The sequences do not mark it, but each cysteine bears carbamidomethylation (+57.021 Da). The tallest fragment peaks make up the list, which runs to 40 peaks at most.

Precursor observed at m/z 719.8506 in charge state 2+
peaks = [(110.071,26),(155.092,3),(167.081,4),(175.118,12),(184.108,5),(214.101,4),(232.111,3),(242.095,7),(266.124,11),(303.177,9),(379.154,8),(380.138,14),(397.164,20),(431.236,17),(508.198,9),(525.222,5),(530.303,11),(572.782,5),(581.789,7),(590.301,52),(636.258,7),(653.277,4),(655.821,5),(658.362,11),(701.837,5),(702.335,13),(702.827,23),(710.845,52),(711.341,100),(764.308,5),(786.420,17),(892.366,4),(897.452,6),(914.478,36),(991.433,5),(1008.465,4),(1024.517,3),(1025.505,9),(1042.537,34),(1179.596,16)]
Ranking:
* QMHQQQQVQQR, probability 99%
PTMs: none
Error: -2.0 ppm
Explained intensity: 89%
Bond coverage: 10 of 10
Organism: Homo sapiens
Residues whose order the peaks leave open: none
Explained peaks:
* 175.118 = y1
* 303.177 = y2
* 431.236 = y3
* 530.303 = y4
* 658.362 = y5
* 786.420 = y6
* 914.478 = y7
* 1042.537 = y8
* 1179.596 = y9
* 590.301 = y9^2
* 655.821 = y10^2
* 397.164 = b3
* 525.222 = b4
* 653.277 = b5
* 1008.465 = b8
* 897.452 = y7-17
* 1025.505 = y8-17
* 581.789 = y9-17^2
* 242.095 = b2-18
* 379.154 = b3-18
* 380.138 = b3-17
* 508.198 = b4-17
* 636.258 = b5-17
* 764.308 = b6-17
* 892.366 = b7-17
* 991.433 = b8-17
* 232.111 = a2
* 710.845 = precursor-18^2
* 711.341 = precursor-17^2
* 266.124 = int. HQ
* 110.071 = immonium H

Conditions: The biological material was derived from Homo sapiens. Proteolysis was carried out with trypsin. Fragmentation method: HCD.